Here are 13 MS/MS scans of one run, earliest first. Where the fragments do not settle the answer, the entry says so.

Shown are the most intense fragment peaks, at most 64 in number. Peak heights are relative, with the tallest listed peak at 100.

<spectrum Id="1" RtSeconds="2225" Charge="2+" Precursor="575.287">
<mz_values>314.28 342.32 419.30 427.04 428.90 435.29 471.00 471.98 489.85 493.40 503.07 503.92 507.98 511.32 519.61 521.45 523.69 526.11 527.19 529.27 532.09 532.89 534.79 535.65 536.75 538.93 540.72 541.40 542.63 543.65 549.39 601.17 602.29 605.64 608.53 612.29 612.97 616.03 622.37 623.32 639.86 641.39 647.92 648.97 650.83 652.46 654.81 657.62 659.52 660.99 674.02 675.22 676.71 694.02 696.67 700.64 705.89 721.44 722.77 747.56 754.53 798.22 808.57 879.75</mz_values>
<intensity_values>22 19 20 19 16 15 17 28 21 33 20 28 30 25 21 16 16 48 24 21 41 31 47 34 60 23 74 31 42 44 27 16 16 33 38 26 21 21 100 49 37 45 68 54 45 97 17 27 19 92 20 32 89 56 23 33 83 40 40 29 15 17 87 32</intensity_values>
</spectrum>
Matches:
1) GNVASVSMTGAR | 0.90
Chemical formula: C45H80N16O17S; Theoretical neutral mass: 1148.5608 Da; Matched intensity: 16%; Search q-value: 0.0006
Explained peaks:
622.37,y6
808.57,y8
623.32,y6 13C
721.44,y7
511.32,b6-NH3
314.28,a4
489.85,y10^2
342.32,b4

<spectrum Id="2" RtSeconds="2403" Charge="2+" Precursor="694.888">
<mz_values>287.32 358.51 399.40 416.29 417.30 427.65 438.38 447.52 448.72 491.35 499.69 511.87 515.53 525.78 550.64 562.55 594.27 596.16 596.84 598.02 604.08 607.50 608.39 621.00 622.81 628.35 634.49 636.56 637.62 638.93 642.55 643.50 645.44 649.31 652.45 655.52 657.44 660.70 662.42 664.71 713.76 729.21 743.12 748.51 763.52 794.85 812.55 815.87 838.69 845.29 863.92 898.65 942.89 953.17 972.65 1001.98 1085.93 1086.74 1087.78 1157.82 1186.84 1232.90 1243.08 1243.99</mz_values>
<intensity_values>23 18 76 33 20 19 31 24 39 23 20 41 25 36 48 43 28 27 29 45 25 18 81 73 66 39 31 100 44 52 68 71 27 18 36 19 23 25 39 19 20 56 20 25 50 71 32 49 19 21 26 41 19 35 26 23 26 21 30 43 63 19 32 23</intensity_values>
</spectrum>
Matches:
1) MRGVVVAGTASGVGK | 0.60
Explained peaks:
642.55,b6

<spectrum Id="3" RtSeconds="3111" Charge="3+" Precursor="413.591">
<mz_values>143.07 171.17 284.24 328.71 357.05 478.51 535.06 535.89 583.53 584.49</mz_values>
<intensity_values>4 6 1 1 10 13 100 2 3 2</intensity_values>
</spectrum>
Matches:
1) AVLESRPIVVR | 0.90
Chemical formula: C55H99N17O15; Theoretical neutral mass: 1237.7507 Da; Matched intensity: 96%; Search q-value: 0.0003
Explained peaks:
535.06,y9^2
478.51,y8^2
357.05,y9^3
171.17,b2
143.07,a2
583.53,y5
284.24,b3

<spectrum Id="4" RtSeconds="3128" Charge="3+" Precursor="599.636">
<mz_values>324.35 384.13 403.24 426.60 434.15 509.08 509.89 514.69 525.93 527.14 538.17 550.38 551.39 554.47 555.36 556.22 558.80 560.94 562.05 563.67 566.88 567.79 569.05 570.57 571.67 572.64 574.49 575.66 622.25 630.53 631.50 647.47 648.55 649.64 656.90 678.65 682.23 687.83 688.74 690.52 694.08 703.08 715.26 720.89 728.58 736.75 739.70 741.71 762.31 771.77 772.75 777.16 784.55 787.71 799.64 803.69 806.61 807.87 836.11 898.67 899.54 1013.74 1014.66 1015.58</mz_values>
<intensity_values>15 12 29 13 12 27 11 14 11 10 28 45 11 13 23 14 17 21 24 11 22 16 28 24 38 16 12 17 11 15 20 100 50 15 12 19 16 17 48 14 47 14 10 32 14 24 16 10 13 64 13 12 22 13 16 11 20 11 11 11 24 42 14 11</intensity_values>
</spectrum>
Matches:
1) VRGVAMNAVDHPFGGGGR | 0.90
Chemical formula: C76H121N27O22S; Theoretical neutral mass: 1795.8900 Da; Matched intensity: 33%; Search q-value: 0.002
Explained peaks:
647.47,y7
771.77,y16^2
648.55,y7 13C
550.38,y6
1013.74,b10
403.24,y5
899.54,y9
784.55,y8
799.64,b8
1014.66,b10 13C
728.58,b7
898.67,b9
551.39,y6 13C

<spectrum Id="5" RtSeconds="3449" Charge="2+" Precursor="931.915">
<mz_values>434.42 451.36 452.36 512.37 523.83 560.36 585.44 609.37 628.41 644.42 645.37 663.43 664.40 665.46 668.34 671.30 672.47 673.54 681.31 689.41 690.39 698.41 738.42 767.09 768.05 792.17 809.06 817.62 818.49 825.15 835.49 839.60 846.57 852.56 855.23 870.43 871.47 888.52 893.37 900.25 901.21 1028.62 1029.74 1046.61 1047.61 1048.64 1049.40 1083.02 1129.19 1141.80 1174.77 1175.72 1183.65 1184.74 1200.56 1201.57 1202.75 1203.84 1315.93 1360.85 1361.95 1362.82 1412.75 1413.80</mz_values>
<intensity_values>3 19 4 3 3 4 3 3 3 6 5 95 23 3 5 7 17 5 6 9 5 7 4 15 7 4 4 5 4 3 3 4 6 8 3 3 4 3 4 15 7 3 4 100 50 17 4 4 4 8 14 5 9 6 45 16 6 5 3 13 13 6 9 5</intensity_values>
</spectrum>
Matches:
1) NTDGDWKPNGDPDYLR | 0.99
Chemical formula: C80H115N23O29; Theoretical neutral mass: 1861.8231 Da; Matched intensity: 68%; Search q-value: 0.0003
Explained peaks:
1046.61,y9
663.43,y5
1047.61,y9 13C
1200.56,b11
664.40,y5 13C
451.36,y3
1201.57,b11 13C
767.09,y13^2
1174.77,y10
1361.95,y11 13C
1360.85,y11
1412.75,b13
689.41,b6
1183.65,b11-NH3
671.30,b6-H2O
1184.74,b11-NH3 13C
1175.72,y10 13C
1413.80,b13 13C
690.39,b6 13C
452.36,y3 13C
835.49,y7
523.83,y9^2
434.42,y3-NH3

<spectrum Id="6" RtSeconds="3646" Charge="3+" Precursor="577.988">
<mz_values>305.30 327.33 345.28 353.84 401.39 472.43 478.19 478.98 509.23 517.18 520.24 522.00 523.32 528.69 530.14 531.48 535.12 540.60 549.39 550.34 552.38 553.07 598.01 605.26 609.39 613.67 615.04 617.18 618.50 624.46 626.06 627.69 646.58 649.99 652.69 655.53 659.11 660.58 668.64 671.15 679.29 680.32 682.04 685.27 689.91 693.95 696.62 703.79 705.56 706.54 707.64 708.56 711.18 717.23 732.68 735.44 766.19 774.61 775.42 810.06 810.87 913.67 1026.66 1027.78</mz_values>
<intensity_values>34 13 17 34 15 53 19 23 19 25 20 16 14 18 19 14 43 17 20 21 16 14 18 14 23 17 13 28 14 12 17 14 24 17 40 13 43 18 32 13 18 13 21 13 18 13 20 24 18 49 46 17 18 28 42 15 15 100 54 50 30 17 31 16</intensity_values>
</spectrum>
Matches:
1) LADEAERAGIPHAIIR | 0.99
Chemical formula: C75H126N24O23; Theoretical neutral mass: 1730.9428 Da; Matched intensity: 35%; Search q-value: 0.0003
Explained peaks:
774.61,y14^2
472.43,y4
810.06,y15^2
706.54,y6
652.69,y12^2
305.30,y5^2
353.84,y6^2
1026.66,b10
617.18,y11^2
717.23,y13^2
609.39,y5
913.67,b9
1027.78,b10 13C
552.38,y10^2
401.39,y3

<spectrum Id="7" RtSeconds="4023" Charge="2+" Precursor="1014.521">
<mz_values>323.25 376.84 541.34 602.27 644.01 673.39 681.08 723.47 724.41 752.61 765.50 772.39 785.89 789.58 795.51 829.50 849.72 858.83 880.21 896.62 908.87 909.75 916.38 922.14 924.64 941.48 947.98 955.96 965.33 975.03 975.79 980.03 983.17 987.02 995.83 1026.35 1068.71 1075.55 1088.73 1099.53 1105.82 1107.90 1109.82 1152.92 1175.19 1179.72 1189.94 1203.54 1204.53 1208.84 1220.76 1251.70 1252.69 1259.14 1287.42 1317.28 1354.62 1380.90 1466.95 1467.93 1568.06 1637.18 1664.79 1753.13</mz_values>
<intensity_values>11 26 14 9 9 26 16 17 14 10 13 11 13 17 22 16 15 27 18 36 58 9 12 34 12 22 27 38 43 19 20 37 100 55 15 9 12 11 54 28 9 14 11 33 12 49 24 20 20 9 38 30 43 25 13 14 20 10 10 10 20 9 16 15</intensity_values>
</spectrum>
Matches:
1) LSM(+15.99)ITSQYLGETAKNVEK | 0.90
Chemical formula: C87H146N22O31S; Theoretical neutral mass: 2027.0245 Da; Matched intensity: 12%; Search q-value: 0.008
Explained peaks:
1088.73,y10
1251.70,y11
941.48,b17^2
789.58,y7
1753.13,b16
772.39,y7-NH3
1466.95,y13
1467.93,y13 13C

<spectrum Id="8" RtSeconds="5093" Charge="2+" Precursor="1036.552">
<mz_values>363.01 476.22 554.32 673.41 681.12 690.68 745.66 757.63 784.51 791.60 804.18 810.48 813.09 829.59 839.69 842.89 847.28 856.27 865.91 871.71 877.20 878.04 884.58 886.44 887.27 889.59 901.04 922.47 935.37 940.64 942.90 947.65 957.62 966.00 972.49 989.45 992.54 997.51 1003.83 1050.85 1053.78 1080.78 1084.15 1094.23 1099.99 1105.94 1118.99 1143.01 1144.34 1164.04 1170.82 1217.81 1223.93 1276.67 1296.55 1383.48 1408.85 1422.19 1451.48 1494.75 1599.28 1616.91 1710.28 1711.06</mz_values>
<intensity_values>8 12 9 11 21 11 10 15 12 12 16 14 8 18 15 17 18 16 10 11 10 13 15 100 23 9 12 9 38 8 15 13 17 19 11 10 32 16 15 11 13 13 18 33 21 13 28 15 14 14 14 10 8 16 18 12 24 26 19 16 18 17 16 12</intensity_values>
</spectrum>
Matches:
1) VSDLPAERVIGSGTVLDTSR | 0.99
Chemical formula: C87H150N26O32; Theoretical neutral mass: 2071.0909 Da; Matched intensity: 25%; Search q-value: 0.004
Explained peaks:
886.44,y17^2
935.37,y9
992.54,y10
681.12,y13^2
829.59,y16^2
1080.78,b10
791.60,y7
673.41,y6-NH3
745.66,y14^2
363.01,y3

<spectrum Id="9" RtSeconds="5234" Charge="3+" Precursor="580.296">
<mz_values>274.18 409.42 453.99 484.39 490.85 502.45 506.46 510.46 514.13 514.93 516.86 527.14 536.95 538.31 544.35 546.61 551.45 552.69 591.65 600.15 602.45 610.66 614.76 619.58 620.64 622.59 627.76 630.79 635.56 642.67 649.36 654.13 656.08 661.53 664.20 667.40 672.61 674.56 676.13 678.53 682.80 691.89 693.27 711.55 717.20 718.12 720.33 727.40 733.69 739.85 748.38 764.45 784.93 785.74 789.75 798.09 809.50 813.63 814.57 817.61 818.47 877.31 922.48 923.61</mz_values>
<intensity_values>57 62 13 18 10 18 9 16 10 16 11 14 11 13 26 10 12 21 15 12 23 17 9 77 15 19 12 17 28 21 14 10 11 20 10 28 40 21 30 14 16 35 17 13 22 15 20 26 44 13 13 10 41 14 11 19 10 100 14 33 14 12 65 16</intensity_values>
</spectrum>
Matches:
1) LGDAIEHGEPFAIDVR | 0.99
Chemical formula: C77H119N21O25; Theoretical neutral mass: 1737.8686 Da; Matched intensity: 48%; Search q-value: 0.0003
Explained peaks:
813.63,y15^2
619.58,b12^2
922.48,b9
409.42,y7^2
274.18,y2
733.69,b14^2
784.93,y14^2
691.89,y12^2
817.61,y7
676.13,b13^2
635.56,y11^2
727.40,y13^2
720.33,y6
502.45,y4 or y9^2
923.61,b9 13C
510.46,b10^2
818.47,y7 13C

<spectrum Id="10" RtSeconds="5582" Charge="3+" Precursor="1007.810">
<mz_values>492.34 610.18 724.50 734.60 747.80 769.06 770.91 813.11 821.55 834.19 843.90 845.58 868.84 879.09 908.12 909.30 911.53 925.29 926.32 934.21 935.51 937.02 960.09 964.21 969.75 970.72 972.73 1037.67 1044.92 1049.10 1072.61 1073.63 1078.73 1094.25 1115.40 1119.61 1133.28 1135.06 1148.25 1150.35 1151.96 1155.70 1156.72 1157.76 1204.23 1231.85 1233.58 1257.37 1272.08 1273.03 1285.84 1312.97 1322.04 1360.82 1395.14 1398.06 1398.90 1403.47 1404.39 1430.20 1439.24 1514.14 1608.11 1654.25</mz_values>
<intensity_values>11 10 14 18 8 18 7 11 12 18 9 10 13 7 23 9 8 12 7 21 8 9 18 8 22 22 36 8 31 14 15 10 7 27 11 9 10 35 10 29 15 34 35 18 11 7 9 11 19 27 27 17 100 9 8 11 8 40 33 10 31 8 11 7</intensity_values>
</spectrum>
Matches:
1) IANAYPQHETVELSALEGENMDEVYAK | 0.60
Explained peaks:
1155.70,y10
934.21,b17^2
724.50,y6
813.11,b15^2
964.21,y26-H2O^3

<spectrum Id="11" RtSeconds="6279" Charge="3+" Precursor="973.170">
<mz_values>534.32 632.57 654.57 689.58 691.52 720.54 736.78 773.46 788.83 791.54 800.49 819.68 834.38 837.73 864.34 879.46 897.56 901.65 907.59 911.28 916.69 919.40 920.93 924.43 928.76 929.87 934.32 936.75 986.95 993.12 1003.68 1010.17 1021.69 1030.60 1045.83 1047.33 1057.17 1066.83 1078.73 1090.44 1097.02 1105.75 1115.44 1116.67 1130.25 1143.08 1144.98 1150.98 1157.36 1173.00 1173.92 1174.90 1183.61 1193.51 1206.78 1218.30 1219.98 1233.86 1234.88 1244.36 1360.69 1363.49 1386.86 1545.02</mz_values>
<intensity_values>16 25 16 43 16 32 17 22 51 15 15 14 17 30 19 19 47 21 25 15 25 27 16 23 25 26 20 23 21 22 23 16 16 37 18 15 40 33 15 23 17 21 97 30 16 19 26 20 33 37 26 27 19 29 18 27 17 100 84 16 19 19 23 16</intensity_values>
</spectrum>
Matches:
1) (+42.01)-SHQLPDVQASQPDVTVGLSQVGVTGVEK | 0.99
Chemical formula: C125H205N35O45; Theoretical neutral mass: 2916.4829 Da; Matched intensity: 37%; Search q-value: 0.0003
Explained peaks:
1233.86,b11
1115.44,b21^2
1234.88,b11 13C
788.83,y8
689.58,y7
1157.36,y23^2
720.54,b6
1193.51,b23^2
632.57,y6
916.69,y9
1003.68,y10
901.65,b17^2
1105.75,b10
864.34,b16-H2O^2
1545.02,b14
819.68,b7

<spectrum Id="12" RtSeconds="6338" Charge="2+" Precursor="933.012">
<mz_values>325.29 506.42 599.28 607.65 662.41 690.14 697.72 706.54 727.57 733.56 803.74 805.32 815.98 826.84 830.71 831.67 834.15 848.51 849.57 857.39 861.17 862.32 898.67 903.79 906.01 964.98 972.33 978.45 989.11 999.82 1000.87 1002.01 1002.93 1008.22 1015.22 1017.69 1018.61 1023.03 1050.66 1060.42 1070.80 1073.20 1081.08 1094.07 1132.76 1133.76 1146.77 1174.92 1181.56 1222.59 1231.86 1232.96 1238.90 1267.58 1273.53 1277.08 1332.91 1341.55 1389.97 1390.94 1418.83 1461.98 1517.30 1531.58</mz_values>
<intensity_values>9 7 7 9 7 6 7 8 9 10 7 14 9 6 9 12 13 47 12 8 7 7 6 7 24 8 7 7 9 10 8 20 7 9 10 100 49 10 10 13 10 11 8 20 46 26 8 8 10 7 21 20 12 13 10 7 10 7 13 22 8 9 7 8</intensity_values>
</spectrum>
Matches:
1) KLYAGTVDPDVTVLFAR | 0.99
Chemical formula: C86H137N21O25; Theoretical neutral mass: 1864.0094 Da; Matched intensity: 47%; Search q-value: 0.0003
Explained peaks:
1017.69,y9
1018.61,y9 13C
848.51,b8
1132.76,y10
1133.76,y10 13C
1231.86,y11
1232.96,y11 13C
1060.42,b10
1389.97,y13
849.57,b8 13C
831.67,b8-NH3
1332.91,y12
733.56,b7
607.65,y11-H2O^2
706.54,y6
506.42,y4

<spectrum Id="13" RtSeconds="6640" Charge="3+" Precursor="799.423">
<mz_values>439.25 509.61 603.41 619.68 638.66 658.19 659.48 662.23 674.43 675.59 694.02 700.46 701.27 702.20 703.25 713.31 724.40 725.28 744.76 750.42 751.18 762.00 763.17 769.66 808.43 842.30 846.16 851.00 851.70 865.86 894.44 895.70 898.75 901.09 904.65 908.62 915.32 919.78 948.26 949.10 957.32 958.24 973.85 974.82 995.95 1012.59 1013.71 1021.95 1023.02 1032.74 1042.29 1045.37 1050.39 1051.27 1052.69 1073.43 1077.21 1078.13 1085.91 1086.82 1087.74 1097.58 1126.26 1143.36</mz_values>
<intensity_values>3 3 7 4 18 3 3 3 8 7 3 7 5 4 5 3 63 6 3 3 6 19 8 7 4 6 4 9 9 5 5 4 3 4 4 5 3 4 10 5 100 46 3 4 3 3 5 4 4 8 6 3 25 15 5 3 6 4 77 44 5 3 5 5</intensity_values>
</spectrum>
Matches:
1) ILAGEPDHTTLGAFWLANRWK | 0.99
Chemical formula: C112H166N30O29; Theoretical neutral mass: 2395.2437 Da; Matched intensity: 50%; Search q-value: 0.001
Explained peaks:
957.32,y16^2
1085.91,y19^2
724.40,y19^3
1050.39,y18^2
762.00,y20^3
638.66,y16^3 or b13^2
948.26,y16-H2O^2
851.00,y14^2
674.43,y5
908.62,y15^2

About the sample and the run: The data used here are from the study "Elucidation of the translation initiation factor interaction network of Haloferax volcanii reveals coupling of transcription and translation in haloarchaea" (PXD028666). Biological source: Haloferax volcanii. Experimental condition: material: cytoplasmic extract, nickel affinity eluate; extract: His6-tag co-affinity isolation, tryptic digest. The peptides result from digestion with trypsin. Which instrument and fragmentation? LTQ Orbitrap Velos and CID. MS2 resolution: low (0.5 m/z tolerance).